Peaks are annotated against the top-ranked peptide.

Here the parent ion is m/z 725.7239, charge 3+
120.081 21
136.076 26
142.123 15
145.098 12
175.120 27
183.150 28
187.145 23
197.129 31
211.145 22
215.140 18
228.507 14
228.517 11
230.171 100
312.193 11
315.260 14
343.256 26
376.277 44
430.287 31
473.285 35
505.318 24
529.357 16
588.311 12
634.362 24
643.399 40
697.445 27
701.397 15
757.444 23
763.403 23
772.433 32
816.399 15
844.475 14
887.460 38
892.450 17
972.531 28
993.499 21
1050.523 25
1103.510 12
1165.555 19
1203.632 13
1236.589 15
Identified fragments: y1 376.277 | y2 505.318 | y3 634.362 | y4 763.403 | y5 892.450 | y6 993.499 | y8 1203.632 | b1 343.256 | b2 430.287 | b3 529.357 | b4 643.399 | b5 757.444 | b6 844.475 | b7 972.531 | a1 315.260 | internal PLT 312.193 | cleaved tag 230.171
Leading candidate: (+229.16)-LSVNNSQPLTEEEEK(+229.16)
Conf.: almost certain
Modifications: a TMT 6/10/11-plex tag on the N-terminus and a TMT 6/10/11-plex tag on K15
Share of listed intensity explained: 49%
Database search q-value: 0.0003
Source protein: ISWI chromatin-remodeling complex ATPase ISW1 (ISW1, P38144)
Protein's organism: Saccharomyces cerevisiae
Observed mass: 2174.150 Da

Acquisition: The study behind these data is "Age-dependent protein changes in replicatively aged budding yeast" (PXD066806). Sample source (organism): Saccharomyces cerevisiae. The sample: strain: BY4743 (diploid); material: isolated nuclei. Proteins were subjected to digestion with trypsin. The mass spectrometer used for acquisition was Q Exactive.